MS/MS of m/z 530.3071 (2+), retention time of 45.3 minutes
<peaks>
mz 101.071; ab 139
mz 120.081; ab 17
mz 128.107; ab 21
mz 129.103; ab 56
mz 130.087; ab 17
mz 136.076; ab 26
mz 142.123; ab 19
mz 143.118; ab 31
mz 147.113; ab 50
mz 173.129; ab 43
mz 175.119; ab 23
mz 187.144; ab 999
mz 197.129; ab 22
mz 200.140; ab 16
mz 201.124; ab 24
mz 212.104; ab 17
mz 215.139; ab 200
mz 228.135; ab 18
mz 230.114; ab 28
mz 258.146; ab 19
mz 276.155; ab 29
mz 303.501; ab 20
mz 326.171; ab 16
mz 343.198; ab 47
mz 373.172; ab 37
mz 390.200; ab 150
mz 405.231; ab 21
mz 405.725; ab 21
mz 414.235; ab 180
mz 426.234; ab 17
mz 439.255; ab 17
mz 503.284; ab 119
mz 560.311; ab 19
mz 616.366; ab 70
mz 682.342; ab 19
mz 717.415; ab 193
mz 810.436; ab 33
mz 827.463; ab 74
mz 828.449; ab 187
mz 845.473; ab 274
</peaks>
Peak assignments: 101.071: imm Q, 129.103: y1-H2O, 130.087: y1-NH3, 147.113: y1, 187.144: a2, 197.129: b2-H2O, 200.140: int LN-CO, 212.104: int QT-H2O, 215.139: b2, 228.135: int LN, 230.114: int QT, 258.146: y2-H2O, 276.155: y2, 326.171: b3-NH3, 343.198: b3, 373.172: y3-NH3, 390.200: y3, 414.235: y7-H2O²⁺, 426.234: b4-H2O, 503.284: y4, 616.366: y5, 717.415: y6, 827.463: y7-H2O, 828.449: y7-NH3, 845.473: y7
Peptide: TIQTLLNEK
Probability correct: 99%
Competing matches: none close
Calculated monoisotopic mass: 1058.5972 Da
Bonds covered: 7 of 8
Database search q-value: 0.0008
Measured neutral mass: 1058.600 Da

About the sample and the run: Sampled organism(s): Cohnella sp. Conditions of this sample: strain: 56 VKM B-36720; genome: JAZDQE000000000; material: culture supernatant (secretome); extract: in-gel tryptic digest. The digestion used trypsin. Tandem mass spectra were obtained on Q Exactive HF by means of HCD fragmentation.